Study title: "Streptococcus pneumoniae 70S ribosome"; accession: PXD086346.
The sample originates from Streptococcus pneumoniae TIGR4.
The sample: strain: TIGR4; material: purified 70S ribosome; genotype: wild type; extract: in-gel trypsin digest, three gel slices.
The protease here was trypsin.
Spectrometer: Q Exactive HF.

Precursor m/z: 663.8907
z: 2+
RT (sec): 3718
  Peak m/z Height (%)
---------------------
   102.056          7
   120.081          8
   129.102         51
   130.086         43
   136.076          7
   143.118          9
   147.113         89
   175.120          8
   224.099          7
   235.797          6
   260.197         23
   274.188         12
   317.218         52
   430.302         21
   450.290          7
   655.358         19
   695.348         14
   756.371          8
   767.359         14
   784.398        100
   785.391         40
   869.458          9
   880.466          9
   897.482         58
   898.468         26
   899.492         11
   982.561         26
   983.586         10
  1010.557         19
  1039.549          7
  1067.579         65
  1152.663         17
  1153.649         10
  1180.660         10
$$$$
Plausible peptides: {"RVQEAAEILGLK": 0.99}
Explained intensity: 77%; Bond coverage: 6 of 11; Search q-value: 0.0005; Protein: Sugar ABC transporter, ATP-binding protein (msmK, A0A0H2UQW6); Precursor neutral mass: 1325.767 Da; Residues the ladder does not order: R1-A6
Matched peaks: Imm-E (102.056); y1-H2O+ (129.102); y1-NH3+ (130.086); y1+ (147.113); y2+ (260.197); y3+ (317.218); y4+ (430.302); b6+ (655.358); b7-NH3+ (767.359); b7+ (784.398); b8-NH3+ (880.466); b8+ (897.482); a9+ (982.561); b9+ (1010.557); b10+ (1067.579); y11-H2O+ (1152.663); y11-NH3+ (1153.649); b11+ (1180.660)